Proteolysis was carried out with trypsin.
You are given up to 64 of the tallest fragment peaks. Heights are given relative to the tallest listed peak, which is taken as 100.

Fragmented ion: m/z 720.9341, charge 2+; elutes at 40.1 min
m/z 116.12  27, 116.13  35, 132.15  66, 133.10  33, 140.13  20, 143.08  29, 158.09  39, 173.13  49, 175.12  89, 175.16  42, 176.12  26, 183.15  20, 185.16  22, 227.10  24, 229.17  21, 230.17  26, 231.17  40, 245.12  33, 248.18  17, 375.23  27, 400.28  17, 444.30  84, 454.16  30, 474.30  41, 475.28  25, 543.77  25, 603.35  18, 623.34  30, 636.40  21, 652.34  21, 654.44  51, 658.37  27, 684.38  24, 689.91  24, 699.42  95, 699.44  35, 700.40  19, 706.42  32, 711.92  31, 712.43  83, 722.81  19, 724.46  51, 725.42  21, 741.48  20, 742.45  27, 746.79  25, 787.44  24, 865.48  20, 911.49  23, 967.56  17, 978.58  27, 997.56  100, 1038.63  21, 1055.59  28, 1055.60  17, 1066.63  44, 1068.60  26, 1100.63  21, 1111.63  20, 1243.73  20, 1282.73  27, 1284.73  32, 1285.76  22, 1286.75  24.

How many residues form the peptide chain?
It has 11 residues.

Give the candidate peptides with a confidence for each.
[+229.1629]-LTPLSPEVISR (prob. 99%)

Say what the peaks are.
158.09,y1-NH3
175.12,y1
230.17,tag ion
245.12,y2-NH3
375.23,y3
444.30,b2
474.30,y4
603.35,y5
623.34,internal PLSPEV
654.44,b4
700.40,y6
711.92,prec-H2O++
712.43,prec-NH3++
741.48,b5
787.44,y7
967.56,b7
997.56,y9
1038.63,a8
1066.63,b8

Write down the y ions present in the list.
y1, y3, y4, y5, y6, y7 and y9.

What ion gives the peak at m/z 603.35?
m/z 603.35, ion y5, the last 5 residues (EVISR), charge 1+.

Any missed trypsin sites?
No.